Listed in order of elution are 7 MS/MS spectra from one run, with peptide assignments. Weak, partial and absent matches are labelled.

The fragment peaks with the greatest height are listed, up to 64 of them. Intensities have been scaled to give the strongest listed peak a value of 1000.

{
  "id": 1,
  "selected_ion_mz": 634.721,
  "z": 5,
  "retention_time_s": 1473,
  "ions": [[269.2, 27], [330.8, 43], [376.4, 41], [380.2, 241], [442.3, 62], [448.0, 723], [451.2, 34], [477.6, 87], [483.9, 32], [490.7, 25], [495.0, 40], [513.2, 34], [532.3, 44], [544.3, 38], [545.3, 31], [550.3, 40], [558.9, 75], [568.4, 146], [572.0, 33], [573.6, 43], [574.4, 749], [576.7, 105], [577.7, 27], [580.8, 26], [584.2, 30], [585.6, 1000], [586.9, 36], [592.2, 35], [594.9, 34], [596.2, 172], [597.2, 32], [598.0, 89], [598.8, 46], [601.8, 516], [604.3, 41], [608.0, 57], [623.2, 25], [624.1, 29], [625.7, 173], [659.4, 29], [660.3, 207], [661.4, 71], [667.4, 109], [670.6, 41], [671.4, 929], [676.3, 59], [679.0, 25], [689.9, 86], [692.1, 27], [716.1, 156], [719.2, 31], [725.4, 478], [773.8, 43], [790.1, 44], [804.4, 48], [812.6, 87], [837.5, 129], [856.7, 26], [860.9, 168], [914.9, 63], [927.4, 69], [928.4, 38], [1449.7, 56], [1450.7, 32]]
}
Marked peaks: 584.2 -> y(3) +AHK[TMT6plex] | 495.0 -> y(7)++ | 558.9 -> y(8)++ +Q | 671.4 -> y(10)++ +PQ | 860.9 -> y(14)++ | 574.4 -> y(14)+++ | 598.0 -> y(15)+++ +A | 716.1 -> y(18)+++ +PQQ | 837.5 -> y(21)+++ +PST[Phospho] | 532.3 -> b(3) +[TMT6plex]-SSQ | 660.3 -> b(4) +Q | 625.7 -> b(9)++ | 689.9 -> b(10)++ +Q | 1449.7 -> b(11) +A | 568.4 -> y(14)-H2O+++ | 927.4 -> b(7)-H3PO4 | 576.7 -> b(9)-H3PO4++ | 812.6 -> y(13)++ or y(5)-H2O | 661.4 -> b(4) isotope | 928.4 -> b(7)-H3PO4 isotope | 1450.7 -> b(11) isotope
Suggested sequence: [TMT6plex]-SSQQPST[Phospho]PQQAPPGQPQQGTFVAHK[TMT6plex]
Estimated probability: 60%
Alternatives: [TMT6plex]-SSQQPS[Phospho]TPQQAPPGQPQQGTFVAHK[TMT6plex], probability 35%
The doubt is over which residue is modified.

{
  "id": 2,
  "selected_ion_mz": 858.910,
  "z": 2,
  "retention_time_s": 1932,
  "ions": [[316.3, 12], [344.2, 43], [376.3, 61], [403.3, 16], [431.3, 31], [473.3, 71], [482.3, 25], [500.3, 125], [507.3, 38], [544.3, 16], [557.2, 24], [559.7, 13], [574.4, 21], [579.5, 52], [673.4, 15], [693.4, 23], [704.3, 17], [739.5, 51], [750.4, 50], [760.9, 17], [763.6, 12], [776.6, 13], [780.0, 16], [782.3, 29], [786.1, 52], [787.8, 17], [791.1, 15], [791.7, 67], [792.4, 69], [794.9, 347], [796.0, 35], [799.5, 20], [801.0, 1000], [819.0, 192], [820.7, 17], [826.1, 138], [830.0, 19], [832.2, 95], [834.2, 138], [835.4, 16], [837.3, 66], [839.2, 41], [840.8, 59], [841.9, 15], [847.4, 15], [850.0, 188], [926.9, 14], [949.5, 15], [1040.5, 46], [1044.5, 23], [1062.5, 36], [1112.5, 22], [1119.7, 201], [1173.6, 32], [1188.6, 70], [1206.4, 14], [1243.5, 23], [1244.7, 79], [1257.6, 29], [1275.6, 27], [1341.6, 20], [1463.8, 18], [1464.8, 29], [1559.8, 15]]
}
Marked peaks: 376.3 -> y(1) +K[TMT6plex] | 507.3 -> y(2) +M | 693.4 -> y(3) +W | 750.4 -> y(4) +G | 1062.5 -> y(7) +PQS | 1119.7 -> y(8) +G | 344.2 -> b(1) +[TMT6plex]-N | 431.3 -> b(2) +S | 1341.6 -> b(10) | 1044.5 -> y(7)-H2O | 1188.6 -> y(9)-H3PO4 | 1275.6 -> y(10)-H3PO4 | 500.3 -> b(3)-H3PO4 | 557.2 -> b(4)-H3PO4 | 782.3 -> b(6)-H3PO4 | 1112.5 -> b(9)-H3PO4 | 1243.5 -> b(10)-H3PO4 | 850.0 -> precursor-H2O++
Suggested sequence: [TMT6plex]-NSS[Phospho]GPQSGWMK[TMT6plex]
Estimated probability: 95%
Alternatives: [TMT6plex]-NS[Phospho]SGPQSGWMK[TMT6plex], probability 5%
The doubt is over which residue is modified.

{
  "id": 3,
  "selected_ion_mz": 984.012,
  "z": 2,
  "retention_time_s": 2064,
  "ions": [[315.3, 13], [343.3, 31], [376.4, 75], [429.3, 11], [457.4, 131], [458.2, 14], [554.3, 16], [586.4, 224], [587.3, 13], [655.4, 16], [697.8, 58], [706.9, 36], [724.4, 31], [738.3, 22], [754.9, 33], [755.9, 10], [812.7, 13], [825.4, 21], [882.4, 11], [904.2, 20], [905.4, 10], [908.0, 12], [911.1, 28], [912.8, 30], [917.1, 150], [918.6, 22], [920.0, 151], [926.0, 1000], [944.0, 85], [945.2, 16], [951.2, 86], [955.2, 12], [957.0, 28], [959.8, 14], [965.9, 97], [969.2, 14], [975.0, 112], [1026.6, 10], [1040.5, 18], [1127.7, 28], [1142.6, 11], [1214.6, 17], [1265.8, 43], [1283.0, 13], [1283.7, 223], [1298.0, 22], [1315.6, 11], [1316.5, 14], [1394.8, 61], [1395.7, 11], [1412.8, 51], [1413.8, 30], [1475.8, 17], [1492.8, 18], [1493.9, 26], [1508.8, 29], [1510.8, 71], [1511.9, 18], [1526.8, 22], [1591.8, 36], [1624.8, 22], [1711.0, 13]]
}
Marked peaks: 376.4 -> y(1) +K[TMT6plex] | 586.4 -> y(3) +PI | 1510.8 -> y(13) | 1624.8 -> y(14) +N | 343.3 -> b(1) +[TMT6plex]-I | 457.4 -> b(2) +N | 825.4 -> b(6) | 1127.7 -> b(10) | 1591.8 -> b(14) | 655.4 -> y(4)-H3PO4 | 1412.8 -> y(13)-H3PO4 | 1492.8 -> y(13)-H2O | 706.9 -> y(13)-H3PO4++ | 1526.8 -> y(14)-H3PO4 | 1283.7 -> b(12)-H3PO4 | 1493.9 -> b(14)-H3PO4 | 315.3 -> a(1) | 429.3 -> a(2) | 975.0 -> precursor-H2O++ | 458.2 -> b(2) isotope | 587.3 -> y(3) isotope | 1511.9 -> y(13) isotope
Suggested sequence: [TMT6plex]-INPPSSGGTSSS[Phospho]PIK[TMT6plex]
Estimated probability: 98%

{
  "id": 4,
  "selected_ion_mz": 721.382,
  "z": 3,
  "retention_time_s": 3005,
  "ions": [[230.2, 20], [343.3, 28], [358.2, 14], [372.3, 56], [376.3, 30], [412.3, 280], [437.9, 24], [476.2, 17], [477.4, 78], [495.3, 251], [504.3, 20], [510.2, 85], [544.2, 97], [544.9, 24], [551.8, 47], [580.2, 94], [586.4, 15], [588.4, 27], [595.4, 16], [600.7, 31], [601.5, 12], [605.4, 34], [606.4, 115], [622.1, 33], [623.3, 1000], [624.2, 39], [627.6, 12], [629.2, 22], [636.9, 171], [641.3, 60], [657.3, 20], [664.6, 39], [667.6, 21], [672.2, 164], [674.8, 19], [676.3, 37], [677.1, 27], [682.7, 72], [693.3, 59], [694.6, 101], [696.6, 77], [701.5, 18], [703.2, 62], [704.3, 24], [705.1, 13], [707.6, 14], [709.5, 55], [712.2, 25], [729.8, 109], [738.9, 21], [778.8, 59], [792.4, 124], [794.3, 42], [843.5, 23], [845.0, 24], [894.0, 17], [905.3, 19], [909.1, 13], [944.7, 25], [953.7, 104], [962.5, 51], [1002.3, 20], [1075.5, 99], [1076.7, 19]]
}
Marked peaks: 376.3 -> y(1) +K[TMT6plex] | 477.4 -> y(2) +T | 606.4 -> y(3) +E | 792.4 -> y(5) +AD | 962.5 -> y(7) +GI | 1075.5 -> y(8) +L | 544.2 -> b(5)++ | 600.7 -> b(6)++ +L | 778.8 -> b(10)++ | 843.5 -> b(11)++ +E | 588.4 -> y(3)-H2O | 372.3 -> b(3)-H3PO4++ | 412.3 -> b(3)-H2O++ | 437.9 -> b(4)-H3PO4++ | 495.3 -> b(5)-H3PO4++ | 551.8 -> b(6)-H3PO4++ | 580.2 -> b(7)-H3PO4++ | 636.9 -> b(8)-H3PO4++ | 672.2 -> b(9)-H3PO4++ | 729.8 -> b(10)-H3PO4++ | 794.3 -> b(11)-H3PO4++ | 845.0 -> b(12)-H3PO4++ | 1076.7 -> y(8) isotope
Suggested sequence: [TMT6plex]-S[Phospho]K[TMT6plex]SMDLGIADETK[TMT6plex]
Estimated probability: 60%
Alternatives: [TMT6plex]-SK[TMT6plex]S[Phospho]MDLGIADETK[TMT6plex], probability 40%
The doubt is over which residue is modified.

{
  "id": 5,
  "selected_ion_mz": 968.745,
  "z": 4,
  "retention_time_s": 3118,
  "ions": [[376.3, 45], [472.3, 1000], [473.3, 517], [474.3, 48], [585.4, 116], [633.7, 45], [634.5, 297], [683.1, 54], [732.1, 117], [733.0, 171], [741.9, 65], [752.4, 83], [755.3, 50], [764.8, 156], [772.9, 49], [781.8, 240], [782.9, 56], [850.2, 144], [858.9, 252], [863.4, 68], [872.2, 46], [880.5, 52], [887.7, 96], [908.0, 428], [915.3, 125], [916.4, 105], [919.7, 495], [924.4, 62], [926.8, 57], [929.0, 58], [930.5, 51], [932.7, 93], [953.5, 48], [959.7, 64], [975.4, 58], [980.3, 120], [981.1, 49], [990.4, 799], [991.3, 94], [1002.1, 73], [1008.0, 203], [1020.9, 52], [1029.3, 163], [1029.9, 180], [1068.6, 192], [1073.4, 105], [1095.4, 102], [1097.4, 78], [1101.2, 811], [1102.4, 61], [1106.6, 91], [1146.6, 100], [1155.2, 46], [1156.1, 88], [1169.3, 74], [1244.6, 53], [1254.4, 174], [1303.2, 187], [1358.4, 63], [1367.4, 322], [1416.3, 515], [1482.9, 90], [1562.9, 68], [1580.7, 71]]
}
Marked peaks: 850.2 -> y(5) | 1580.7 -> y(12) | 908.0 -> y(14)++ +PH | 1303.2 -> y(22)++ | 1416.3 -> y(24)++ +PE | 1562.9 -> b(10) | 1029.9 -> b(15)++ | 752.4 -> y(5)-H3PO4 | 880.5 -> y(6)-H3PO4 | 1482.9 -> y(12)-H3PO4 | 741.9 -> y(12)-H3PO4++ | 1106.6 -> y(19)-H3PO4++ | 472.3 -> b(5)-H3PO4++ | 585.4 -> b(7)-H3PO4++ | 1029.3 -> b(16)-H3PO4++ | 1097.4 -> b(17)-H3PO4++ | 1101.2 -> b(27)-H3PO4+++ | 781.8 -> b(11)-H3PO4++ or b(10)++ | 1156.1 -> y(19)++ or y(20)-H3PO4++ | 1254.4 -> y(22)-H3PO4++ or y(21)++ | 1367.4 -> y(24)-H3PO4++ or y(23)++
Suggested sequence: [TMT6plex]-SSVK[TMT6plex]T[Phospho]PEPVVPTAPEPHPTTSTDQPVT[Phospho]PK[TMT6plex]
Estimated probability: 55%
Alternatives: [TMT6plex]-S[Phospho]SVK[TMT6plex]TPEPVVPTAPEPHPTTSTDQPVT[Phospho]PK[TMT6plex], probability 25%; [TMT6plex]-SS[Phospho]VK[TMT6plex]TPEPVVPTAPEPHPTTSTDQPVT[Phospho]PK[TMT6plex], probability 15%
The doubt is over which residue is modified.

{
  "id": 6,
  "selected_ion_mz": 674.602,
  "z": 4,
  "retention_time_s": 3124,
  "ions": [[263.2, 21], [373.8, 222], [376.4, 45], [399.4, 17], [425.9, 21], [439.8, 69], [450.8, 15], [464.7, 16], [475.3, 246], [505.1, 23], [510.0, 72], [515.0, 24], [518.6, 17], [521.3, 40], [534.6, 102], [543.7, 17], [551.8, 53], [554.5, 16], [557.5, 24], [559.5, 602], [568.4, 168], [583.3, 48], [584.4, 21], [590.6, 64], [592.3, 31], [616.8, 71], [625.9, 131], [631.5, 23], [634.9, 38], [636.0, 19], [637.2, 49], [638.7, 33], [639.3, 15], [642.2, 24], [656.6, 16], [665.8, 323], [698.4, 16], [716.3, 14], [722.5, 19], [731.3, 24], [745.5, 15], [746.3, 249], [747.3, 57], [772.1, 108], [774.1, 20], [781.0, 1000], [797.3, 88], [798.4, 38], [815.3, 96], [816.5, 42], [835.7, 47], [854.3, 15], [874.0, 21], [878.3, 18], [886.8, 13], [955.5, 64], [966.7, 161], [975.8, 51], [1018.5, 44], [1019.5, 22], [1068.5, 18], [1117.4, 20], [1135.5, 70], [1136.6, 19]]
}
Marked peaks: 376.4 -> y(1) +K[TMT6plex] | 505.1 -> y(2) +E | 592.3 -> y(3) +S | 746.3 -> y(5) +PG | 373.8 -> y(5)++ | 781.0 -> y(14)++ | 874.0 -> y(16)++ +SV | 475.3 -> b(7)++ | 1135.5 -> b(9) +SV | 772.1 -> y(14)-H2O++ | 1018.5 -> b(8)-H2O | 1019.5 -> b(8)-H2O isotope | 1136.6 -> b(9) isotope
Suggested sequence: [TMT6plex]-TVGT[Phospho]PIASVPGSTNTGTVPGSEK[TMT6plex]
Estimated probability: 75%
Alternatives: [TMT6plex]-T[Phospho]VGTPIASVPGSTNTGTVPGSEK[TMT6plex], probability 10%
The doubt is over which residue is modified.

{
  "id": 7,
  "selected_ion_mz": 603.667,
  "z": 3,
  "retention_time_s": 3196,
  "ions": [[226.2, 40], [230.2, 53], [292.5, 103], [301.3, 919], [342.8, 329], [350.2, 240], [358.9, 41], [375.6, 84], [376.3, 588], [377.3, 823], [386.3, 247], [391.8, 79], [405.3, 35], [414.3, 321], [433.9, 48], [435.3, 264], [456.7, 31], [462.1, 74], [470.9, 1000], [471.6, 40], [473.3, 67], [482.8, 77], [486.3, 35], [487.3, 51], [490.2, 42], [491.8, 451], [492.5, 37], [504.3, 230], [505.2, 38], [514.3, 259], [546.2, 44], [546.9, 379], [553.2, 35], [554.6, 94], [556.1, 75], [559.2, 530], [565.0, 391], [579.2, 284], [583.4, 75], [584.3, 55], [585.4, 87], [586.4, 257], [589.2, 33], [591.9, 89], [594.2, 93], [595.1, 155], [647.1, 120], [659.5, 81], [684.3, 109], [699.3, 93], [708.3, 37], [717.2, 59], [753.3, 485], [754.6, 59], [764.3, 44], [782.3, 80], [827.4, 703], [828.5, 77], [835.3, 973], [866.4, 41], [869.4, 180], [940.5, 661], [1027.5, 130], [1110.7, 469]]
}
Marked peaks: 376.3 -> y(1) +K[TMT6plex] | 504.3 -> y(2) +Q | 782.3 -> y(4) +T[Phospho]P | 391.8 -> y(4)++ | 869.4 -> y(5) +S | 435.3 -> y(5)++ | 491.8 -> y(6)++ +L | 1110.7 -> y(7) +Q | 586.4 -> b(4) | 699.3 -> b(5) +L | 350.2 -> b(5)++ | 827.4 -> b(6) +Q | 414.3 -> b(6)++ | 940.5 -> b(7) +L | 470.9 -> b(7)++ | 1027.5 -> b(8) +S | 514.3 -> b(8)++ | 717.2 -> b(11)++ +T[Phospho]PQ | 486.3 -> y(2)-H2O | 487.3 -> y(2)-NH3 | 583.4 -> y(3)-H2O | 684.3 -> y(4)-H3PO4 | 342.8 -> y(4)-H3PO4++ | 386.3 -> y(5)-H3PO4++ | 405.3 -> b(6)-H2O++ | 708.3 -> b(11)-H2O++ | 301.3 -> a(1) or y(3)++ | 505.2 -> y(2) isotope | 828.5 -> b(6) isotope
Suggested sequence: [TMT6plex]-VAADLQLST[Phospho]PQK[TMT6plex]
Estimated probability: 99%

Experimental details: Sample: Homo sapiens. Experimental condition: strain: HEK293T; material: cells; extract: phosphopeptide enrichment (Fe-NTA); fraction: 6. Digestion of the proteins employed trypsin. The mass spectrometer used was Orbitrap Fusion Lumos, with CID as the fragmentation method. Fragment masses are of low resolution, good to about 0.5 m/z.